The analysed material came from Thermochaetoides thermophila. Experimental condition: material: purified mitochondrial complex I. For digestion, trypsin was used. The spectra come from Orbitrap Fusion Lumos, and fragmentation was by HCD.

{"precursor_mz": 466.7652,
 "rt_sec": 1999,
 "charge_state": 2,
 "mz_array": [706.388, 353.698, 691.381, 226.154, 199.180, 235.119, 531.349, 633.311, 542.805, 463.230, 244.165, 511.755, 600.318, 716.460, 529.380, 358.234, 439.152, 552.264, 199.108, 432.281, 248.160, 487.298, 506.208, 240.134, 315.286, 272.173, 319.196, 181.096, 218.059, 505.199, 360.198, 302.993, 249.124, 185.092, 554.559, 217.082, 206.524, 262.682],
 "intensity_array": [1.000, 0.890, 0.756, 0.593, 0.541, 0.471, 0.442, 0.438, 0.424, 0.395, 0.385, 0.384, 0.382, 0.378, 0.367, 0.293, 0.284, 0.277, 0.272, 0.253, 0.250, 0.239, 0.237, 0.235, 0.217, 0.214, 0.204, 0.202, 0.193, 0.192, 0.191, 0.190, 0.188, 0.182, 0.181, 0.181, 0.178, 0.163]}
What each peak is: 248.16 y2+ +TK; 319.20 y3+ +A; 432.28 y4+ +L; 531.35 y5+ +V; 691.38 y6+ +C(cam)
ID: AGLC(cam)VLATK
ID confidence: high, 90%
PTMs: carbamidomethylation on C4 | Calculated mass: 931.5161 Da | Backbone bonds with an ion: 5 of 8 | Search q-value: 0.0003 | From protein: Vesicular-fusion protein sec17-like protein (CTHT_0008760, G0S051) | Protein positions: 204-212 | Taxon: Chaetomium thermophilum | Precursor neutral mass: 931.516 Da | Residues the ladder does not order: A1-L3, T8-K9